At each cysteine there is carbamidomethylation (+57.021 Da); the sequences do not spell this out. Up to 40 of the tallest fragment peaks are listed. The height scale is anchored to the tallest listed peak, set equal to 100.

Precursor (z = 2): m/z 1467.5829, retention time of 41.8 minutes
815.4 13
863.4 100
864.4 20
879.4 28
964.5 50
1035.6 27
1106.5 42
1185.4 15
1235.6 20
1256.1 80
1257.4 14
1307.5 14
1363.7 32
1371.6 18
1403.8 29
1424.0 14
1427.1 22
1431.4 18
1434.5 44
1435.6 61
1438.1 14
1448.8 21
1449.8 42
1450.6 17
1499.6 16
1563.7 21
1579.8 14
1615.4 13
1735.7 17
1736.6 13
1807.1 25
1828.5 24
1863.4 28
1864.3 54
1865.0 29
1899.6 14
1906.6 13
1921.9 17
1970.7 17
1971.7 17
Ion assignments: 863.4 y7, 964.5 y8, 1035.6 y9, 1106.5 y10, 1235.6 y11, 1363.7 y13, 1563.7 y15, 1735.7 y17, 1921.9 y19, 1256.1 y24++, 1371.6 b12, 1899.6 b18, 1970.7 b19, 864.4 y7 13C, 1736.6 y17 13C, 1971.7 b19 13C
Leading candidate: M[Oxidation]FEPM[Oxidation]ETDDAGDEAGAEAATPETMTER
ID confidence: fairly high, 90%
Formula: C117H180N30O52S3 | Precursor mass error: -0.4 ppm | Explained intensity: 46% | Backbone bonds with an ion: 10 of 26 | Protein: Uncharacterized protein (CHLRE_16g657550v5, A0A2K3CTA4) | Location: 167-193 | Taxon: Chlamydomonas reinhardtii | Stretches of unproven order: M1-E3, P4-D8, D9-A10, G11-D12, E13-A14, G15-A16, P21-R27

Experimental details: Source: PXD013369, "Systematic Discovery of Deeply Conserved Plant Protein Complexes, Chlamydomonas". This one is from Chlamydomonas reinhardtii. Recorded for this sample: run type: fraction series; material: whole cells; fraction: 50. Proteolysis was carried out with trypsin. For these spectra the fragmentation method was CID. Fragment masses are of low resolution, good to about 0.5 m/z.